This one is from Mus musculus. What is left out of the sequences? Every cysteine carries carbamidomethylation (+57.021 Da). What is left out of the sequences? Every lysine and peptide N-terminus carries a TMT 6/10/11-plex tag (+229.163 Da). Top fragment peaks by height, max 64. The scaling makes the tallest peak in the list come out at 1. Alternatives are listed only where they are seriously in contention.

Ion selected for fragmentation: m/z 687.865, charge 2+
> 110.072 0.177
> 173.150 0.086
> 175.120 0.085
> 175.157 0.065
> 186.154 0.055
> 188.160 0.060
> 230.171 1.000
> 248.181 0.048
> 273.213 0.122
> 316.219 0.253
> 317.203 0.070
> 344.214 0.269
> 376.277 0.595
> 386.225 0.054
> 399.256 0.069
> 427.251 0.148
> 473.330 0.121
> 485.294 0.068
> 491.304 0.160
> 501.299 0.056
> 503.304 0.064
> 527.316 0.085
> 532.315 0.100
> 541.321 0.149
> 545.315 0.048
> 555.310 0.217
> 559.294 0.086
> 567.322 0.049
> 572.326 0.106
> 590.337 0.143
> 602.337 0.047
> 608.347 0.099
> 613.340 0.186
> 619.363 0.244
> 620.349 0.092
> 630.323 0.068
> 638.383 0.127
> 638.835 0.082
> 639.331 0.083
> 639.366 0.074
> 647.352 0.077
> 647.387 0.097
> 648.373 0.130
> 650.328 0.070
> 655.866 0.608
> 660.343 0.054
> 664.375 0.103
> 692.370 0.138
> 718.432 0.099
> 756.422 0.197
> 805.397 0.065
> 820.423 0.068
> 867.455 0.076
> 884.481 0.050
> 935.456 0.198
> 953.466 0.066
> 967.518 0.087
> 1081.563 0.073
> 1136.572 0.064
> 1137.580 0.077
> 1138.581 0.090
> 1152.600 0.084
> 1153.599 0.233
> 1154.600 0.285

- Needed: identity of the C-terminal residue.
  Lysine (K)

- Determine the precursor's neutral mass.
  With 1.00728 as the proton mass, (m/z − 1.00728) × 2 = 1373.715 Da.

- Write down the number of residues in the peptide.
  Residues: 7.

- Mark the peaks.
  110.072 is imm H; 230.171 is intact tag; 316.219 is a1; 344.214 is b1; 376.277 is y1; 427.251 is b2-CH4SO; 491.304 is y2; 555.310 is b3-CH4SO; 602.337 is y3-NH3; 619.363 is y3; 655.866 is p-CH4SO²⁺; 692.370 is b4-CH4SO; 756.422 is y4; 820.423 is b5-CH4SO; 867.455 is y5-NH3; 884.481 is y5; 935.456 is b6-CH4SO; 967.518 is y6-CH4SO

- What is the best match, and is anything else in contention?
  - NM[+15.9949]QHQN[+0.9840]K	0.99

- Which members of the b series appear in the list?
  b1.